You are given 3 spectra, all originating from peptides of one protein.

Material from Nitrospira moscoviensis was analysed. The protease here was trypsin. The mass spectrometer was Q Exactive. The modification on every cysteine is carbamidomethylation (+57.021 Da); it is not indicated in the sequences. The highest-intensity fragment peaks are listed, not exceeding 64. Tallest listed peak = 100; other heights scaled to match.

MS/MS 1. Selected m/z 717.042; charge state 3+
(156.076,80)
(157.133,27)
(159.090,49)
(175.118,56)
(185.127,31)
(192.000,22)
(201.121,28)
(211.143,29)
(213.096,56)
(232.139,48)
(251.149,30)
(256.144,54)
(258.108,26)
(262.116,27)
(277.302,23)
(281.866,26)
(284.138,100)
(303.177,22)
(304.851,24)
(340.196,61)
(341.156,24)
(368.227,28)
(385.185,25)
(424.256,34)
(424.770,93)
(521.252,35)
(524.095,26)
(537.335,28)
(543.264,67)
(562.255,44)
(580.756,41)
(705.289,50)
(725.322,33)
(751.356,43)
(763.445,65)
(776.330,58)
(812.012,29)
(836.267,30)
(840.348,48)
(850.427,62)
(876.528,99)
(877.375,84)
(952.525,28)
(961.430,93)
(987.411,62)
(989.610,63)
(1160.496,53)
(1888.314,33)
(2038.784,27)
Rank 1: IPGGKPVGGLIPWTASYNQGH, near certain
Ion assignments:
- 156.08: y1
- 213.10: y2
- 341.16: y3
- 705.29: y6
- 776.33: y7
- 877.38: y8
- 1160.50: y10
- 580.76: y10++
- 211.14: b2
- 763.45: b9
- 876.53: b10
- 989.61: b11
- 340.20: int PGGK
- 385.19: int PWT
- 424.26: int PVGGL
- 537.34: int PVGGLI
- 159.09: immonium W

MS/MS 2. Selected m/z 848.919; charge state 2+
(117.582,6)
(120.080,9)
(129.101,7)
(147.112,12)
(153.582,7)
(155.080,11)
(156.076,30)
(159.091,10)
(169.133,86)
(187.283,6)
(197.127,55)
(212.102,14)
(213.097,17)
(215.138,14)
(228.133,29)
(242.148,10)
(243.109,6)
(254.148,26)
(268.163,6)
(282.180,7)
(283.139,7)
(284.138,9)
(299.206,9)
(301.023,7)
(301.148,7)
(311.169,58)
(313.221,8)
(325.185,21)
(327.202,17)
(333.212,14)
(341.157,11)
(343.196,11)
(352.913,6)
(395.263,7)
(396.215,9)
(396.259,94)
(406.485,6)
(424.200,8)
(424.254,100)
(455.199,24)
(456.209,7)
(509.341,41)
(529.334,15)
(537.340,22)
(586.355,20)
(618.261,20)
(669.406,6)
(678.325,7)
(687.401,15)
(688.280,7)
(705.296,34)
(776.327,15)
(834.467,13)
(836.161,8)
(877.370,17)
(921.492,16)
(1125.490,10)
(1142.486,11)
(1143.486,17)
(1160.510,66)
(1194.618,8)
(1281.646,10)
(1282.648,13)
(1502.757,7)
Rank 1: PVGGLIPWTASYNQGH, near certain
Ion assignments:
- 156.08: y1
- 213.10: y2
- 341.16: y3
- 455.20: y4
- 618.26: y5
- 705.30: y6
- 776.33: y7
- 877.37: y8
- 1160.51: y10
- 197.13: b2
- 254.15: b3
- 311.17: b4
- 424.25: b5
- 537.34: b6
- 1142.49: y10-H2O
- 1143.49: y10-NH3
- 169.13: a2
- 396.26: a5
- 509.34: a6
- 228.13: int GGL
- 243.11: int NQ
- 284.14: int PW
- 327.20: int VGGL
- 159.09: immonium W

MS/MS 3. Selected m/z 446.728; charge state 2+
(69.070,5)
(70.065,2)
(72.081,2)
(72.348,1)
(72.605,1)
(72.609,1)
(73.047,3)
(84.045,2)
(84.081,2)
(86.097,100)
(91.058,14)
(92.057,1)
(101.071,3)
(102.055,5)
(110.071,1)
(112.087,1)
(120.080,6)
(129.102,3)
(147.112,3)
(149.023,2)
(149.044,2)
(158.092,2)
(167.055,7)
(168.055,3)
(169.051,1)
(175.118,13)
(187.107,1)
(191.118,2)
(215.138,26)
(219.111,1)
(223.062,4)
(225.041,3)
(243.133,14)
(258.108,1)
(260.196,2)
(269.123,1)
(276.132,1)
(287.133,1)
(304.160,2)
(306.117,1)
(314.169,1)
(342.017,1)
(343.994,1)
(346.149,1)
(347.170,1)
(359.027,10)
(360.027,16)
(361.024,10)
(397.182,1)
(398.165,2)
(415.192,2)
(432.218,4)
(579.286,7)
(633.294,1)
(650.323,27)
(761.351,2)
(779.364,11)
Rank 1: IEAFQER, near certain
Ion assignments:
- 175.12: y1
- 304.16: y2
- 432.22: y3
- 579.29: y4
- 650.32: y5
- 779.36: y6
- 243.13: b2
- 314.17: b3
- 158.09: y1-NH3
- 287.13: y2-NH3
- 415.19: y3-NH3
- 633.29: y5-NH3
- 761.35: y6-H2O
- 215.14: a2
- 191.12: int AF-CO
- 219.11: int AF
- 258.11: int QE
- 276.13: int FQ
- 347.17: int AFQ
- 84.05: immonium E-H2O
- 86.10: immonium L/I
- 101.07: immonium Q
- 102.06: immonium E
- 112.09: immonium R-NH3
- 120.08: immonium F

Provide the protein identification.
Uncharacterized protein (NITMOv2_4475, A0A0K2GIZ3).

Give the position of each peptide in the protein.
IEAFQER (27-33), IPGGKPVGGLIPWTASYNQGH (198-218), PVGGLIPWTASYNQGH (203-218).

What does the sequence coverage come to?
Covered residues: 28/218 (13%).